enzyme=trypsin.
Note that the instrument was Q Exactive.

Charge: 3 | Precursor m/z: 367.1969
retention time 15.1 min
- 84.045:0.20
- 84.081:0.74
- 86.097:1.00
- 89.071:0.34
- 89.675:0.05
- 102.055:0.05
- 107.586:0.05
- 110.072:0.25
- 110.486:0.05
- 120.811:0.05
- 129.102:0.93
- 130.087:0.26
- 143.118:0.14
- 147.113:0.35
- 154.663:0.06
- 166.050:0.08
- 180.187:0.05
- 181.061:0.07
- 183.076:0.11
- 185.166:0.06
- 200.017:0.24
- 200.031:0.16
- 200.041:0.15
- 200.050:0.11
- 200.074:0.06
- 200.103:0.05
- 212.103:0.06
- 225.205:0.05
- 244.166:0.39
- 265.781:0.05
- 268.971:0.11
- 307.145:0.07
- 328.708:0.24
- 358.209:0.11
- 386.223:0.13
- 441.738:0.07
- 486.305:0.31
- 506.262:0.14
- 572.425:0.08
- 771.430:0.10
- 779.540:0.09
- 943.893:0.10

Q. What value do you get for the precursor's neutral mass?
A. By the relation M = (m/z − 1.00728) × 3, M is 1098.569 Da.

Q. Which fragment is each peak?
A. 84.045 = E-H2O immonium, 84.081 = K-NH3 immonium, 86.097 = L/I immonium, 102.055 = E immonium, 129.102 = y1-H2O, 130.087 = y1-NH3, 147.113 = y1, 183.076 = b2-NH3, 200.103 = b2, 212.103 = int(NP), 244.166 = y2, 328.708 = y6++, 358.209 = y3, 386.223 = y7++, 441.738 = y8-H2O++, 486.305 = y4, 506.262 = y9-NH3++, 771.430 = y7

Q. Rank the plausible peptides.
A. {"AQEDGIKNPK": "99%"}

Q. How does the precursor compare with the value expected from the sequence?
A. The calculated value is m/z 367.1963, and the resulting error is +1.8 ppm.

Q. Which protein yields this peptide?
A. BMP family ABC transporter substrate-binding protein (FUT82_05920, A0AAE6IST1, Treponema phagedenis), residues 168 to 177; it is shared, with other genes numbering 1.

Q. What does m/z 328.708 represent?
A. That peak, m/z 328.708, is y6++: the last 6 residues (GIKNPK), charge 2+.